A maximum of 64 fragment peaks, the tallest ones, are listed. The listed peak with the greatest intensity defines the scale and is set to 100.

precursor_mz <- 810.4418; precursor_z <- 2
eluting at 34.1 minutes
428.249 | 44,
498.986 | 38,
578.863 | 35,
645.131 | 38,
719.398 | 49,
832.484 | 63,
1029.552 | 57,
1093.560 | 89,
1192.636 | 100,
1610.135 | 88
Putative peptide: VASAVVNM[+15.9949]LTETAAVK
ID confidence: 90%
Monoisotopic mass: 1618.8600 Da
Mass error: +5.6 ppm
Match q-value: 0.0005
Measured neutral mass: 1618.869 Da
Residues whose order the peaks leave open: V1-V5, N7-M8, T10-K16
Identified fragments: 719.398 y7+ | 832.484 y8+ | 1093.560 y10+ | 1192.636 y11+ | 428.249 b5+

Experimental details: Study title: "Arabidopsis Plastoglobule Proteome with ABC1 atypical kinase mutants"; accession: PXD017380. The sample under study is from Arabidopsis thaliana. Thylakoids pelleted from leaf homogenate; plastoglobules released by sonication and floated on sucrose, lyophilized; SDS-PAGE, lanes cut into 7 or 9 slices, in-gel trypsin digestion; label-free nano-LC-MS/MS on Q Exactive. Recorded for this sample: strain: Col-0; time: 2.5 weeks growth; medium: soil, 16 hour photoperiod. Protein digestion was performed with trypsin. Measurements were performed with Q Exactive as the instrument.